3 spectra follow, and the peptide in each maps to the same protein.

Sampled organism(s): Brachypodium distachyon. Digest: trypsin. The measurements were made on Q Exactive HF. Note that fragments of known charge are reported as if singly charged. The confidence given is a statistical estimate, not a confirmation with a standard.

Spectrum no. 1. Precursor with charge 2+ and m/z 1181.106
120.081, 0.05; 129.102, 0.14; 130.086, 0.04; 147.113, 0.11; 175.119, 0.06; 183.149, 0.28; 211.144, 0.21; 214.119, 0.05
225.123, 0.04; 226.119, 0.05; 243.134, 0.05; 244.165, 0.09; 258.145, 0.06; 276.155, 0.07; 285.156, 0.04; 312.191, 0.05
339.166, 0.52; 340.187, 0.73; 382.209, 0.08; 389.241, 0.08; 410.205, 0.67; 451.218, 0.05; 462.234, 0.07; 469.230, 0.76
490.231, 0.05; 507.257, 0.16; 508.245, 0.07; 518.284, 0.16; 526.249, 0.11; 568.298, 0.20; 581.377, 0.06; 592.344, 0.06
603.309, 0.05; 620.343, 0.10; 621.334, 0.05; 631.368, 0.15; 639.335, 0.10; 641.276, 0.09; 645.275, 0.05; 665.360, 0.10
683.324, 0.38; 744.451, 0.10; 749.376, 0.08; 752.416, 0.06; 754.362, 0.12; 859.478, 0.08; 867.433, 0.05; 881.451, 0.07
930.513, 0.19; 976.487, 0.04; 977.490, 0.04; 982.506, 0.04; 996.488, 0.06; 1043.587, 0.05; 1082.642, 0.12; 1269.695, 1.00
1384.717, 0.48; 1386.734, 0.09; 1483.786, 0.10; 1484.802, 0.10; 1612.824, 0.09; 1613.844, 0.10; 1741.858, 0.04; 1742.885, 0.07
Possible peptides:
  (-17.03)-QLNAPLEEVDPEIADIIELEK 99%
Ions assigned:
129.102 y1-18
130.086 y1-17
147.113 y1
183.149 internal PL-28
211.144 internal PL
225.123 b2
243.134 internal LE
258.145 y2-18
276.155 y2
339.166 b3
340.187 internal PLE
382.209 a4
389.241 y3
410.205 b4
469.230 internal PLEE
490.231 b5-17
507.257 b5
518.284 y4
526.249 internal PEIAD
568.298 internal PLEEV
592.344 a6
603.309 b6-17
620.343 b6
631.368 y5
639.335 internal PEIADI
683.324 internal PLEEVD
744.451 y6
749.376 b7
859.478 y7
930.513 y8
977.490 b9
1043.587 y9
1269.695 y11
1384.717 y12
1483.786 y13
1484.802 y13 iso1
1612.824 y14
1741.858 y15

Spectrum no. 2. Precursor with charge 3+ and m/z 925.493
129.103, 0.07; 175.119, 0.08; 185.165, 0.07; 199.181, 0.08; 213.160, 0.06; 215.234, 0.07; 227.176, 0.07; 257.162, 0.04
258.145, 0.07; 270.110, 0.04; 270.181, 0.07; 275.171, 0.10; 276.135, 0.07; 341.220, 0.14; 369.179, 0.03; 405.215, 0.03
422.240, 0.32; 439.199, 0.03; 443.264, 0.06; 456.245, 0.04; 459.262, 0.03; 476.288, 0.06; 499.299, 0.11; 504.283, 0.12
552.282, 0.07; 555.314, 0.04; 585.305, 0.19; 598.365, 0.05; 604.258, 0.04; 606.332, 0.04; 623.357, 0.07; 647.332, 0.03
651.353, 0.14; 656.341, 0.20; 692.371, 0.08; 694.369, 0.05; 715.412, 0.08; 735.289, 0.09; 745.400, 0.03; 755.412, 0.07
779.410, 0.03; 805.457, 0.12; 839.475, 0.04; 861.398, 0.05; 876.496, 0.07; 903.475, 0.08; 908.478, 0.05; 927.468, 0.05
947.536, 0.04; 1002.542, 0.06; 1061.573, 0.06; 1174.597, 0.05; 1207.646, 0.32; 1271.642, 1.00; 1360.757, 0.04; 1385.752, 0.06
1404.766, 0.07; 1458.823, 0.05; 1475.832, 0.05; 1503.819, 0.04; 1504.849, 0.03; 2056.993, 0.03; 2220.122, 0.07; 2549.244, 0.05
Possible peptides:
  VLENVHIAANKNTVPGDVSAM(+15.99)VPGGIR 99%
Ions assigned:
175.119 y1
185.165 a2
213.160 b2
258.145 internal VSA
270.110 internal PGD
369.179 internal VPGD
443.264 internal KNTV
456.245 b4
499.299 y5
555.314 b5
598.365 y6
692.371 b6
694.369 b13-17^2
745.400 y7
805.457 b7
839.475 y9-64
876.496 b8
903.475 y9
947.536 b9
1002.542 y10
1061.573 b10
1174.597 y12
1207.646 y13-64
1271.642 y13
1404.766 b13
1475.832 a14
1503.819 b14

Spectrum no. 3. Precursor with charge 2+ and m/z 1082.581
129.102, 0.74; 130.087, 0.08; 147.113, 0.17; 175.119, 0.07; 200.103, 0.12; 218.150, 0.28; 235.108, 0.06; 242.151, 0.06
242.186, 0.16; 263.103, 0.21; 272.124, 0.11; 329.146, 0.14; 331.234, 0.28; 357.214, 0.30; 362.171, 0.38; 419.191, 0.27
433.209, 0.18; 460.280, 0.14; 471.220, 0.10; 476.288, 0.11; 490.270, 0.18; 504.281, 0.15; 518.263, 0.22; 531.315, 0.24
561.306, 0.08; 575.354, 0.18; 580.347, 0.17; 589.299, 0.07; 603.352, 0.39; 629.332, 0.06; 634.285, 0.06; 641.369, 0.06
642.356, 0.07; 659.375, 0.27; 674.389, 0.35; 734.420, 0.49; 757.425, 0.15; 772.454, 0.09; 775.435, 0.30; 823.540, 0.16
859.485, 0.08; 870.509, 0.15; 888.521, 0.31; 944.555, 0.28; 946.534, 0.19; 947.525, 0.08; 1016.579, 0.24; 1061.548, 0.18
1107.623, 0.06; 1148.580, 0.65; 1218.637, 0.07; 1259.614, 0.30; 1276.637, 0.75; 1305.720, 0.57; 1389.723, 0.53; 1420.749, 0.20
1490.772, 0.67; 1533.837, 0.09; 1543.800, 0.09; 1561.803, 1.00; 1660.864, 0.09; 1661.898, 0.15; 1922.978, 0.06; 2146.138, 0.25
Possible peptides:
  LKDFVATLQSDSSIQAEIAK 99%
Ions assigned:
129.102 y1-18
130.087 y1-17
147.113 y1
200.103 internal QA
218.150 y2
235.108 internal DF-28
242.151 internal LQ
242.186 b2
263.103 internal DF
329.146 internal QAE
331.234 y3
357.214 b3
362.171 internal DFV
433.209 internal DFVA
460.280 y4
476.288 a4
504.281 b4
531.315 y5
575.354 a5
603.352 b5
641.369 y6-18
659.375 y6
674.389 b6
757.425 b7-18
772.454 y7
775.435 b7
859.485 y8
870.509 b8-18
888.521 b8
1016.579 b9
1061.548 y10
1148.580 y11
1218.637 b11
1259.614 y12-17
1276.637 y12
1389.723 y13
1490.772 y14
1543.800 y15-18
1561.803 y15
1660.864 y16
1922.978 y18

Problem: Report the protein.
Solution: Serine hydroxymethyltransferase (LOC100843106, I1GNI8).

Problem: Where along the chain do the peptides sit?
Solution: QLNAPLEEVDPEIADIIELEK (46-66), VLENVHIAANKNTVPGDVSAMVPGGIR (400-426), LKDFVATLQSDSSIQAEIAK (469-488).

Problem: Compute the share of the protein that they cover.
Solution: Coverage: 68 of 514 residues, 13%.